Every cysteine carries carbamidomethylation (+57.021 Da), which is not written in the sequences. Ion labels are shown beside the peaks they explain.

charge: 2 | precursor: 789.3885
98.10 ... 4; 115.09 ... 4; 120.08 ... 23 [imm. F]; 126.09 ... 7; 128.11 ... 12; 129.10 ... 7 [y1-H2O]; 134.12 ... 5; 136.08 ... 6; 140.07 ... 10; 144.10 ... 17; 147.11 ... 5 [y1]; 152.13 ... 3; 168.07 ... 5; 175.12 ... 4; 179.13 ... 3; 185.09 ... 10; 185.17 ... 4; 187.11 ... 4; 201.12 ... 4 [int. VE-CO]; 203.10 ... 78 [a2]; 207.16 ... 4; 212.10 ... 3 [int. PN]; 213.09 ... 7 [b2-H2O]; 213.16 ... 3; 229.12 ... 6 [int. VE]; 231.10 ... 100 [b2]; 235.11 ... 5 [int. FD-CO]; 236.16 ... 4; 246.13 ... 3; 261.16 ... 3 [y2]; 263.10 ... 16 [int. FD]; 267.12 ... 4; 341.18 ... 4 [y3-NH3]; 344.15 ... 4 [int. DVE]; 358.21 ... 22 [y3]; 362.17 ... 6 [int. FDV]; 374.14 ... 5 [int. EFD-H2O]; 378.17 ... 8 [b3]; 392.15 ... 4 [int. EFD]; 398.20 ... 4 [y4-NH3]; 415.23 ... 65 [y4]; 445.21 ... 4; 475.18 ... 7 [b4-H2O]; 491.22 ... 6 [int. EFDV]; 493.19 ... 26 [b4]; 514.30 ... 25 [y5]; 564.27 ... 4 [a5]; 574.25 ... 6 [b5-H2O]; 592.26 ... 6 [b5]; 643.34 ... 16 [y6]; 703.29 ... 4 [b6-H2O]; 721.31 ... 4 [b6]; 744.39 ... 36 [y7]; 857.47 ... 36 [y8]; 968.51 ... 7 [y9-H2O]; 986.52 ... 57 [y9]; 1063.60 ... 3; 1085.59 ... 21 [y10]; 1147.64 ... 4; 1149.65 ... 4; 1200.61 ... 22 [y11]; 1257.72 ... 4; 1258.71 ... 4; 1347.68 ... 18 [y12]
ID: TEFDVELTEVGPNK (confidence 99%)
Formula: C69H108N16O26; Calculated mass: 1576.7621 Da; Precursor error: +0.2 ppm; Bonds covered: 12 of 13; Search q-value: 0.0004; Residues the ladder does not order: T1-E2

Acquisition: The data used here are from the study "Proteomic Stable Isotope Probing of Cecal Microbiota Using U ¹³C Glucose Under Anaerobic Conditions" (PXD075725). Recorded for this sample: organism: mouse cecal microbiota; treatment: 100% U-13C glucose labelling; medium: deoxygenated M9 medium with 0.3 g/L sodium thioglycolate; setting: anaerobic incubation. The protease here was trypsin. Instrument = Orbitrap Fusion Lumos; fragmentation = HCD.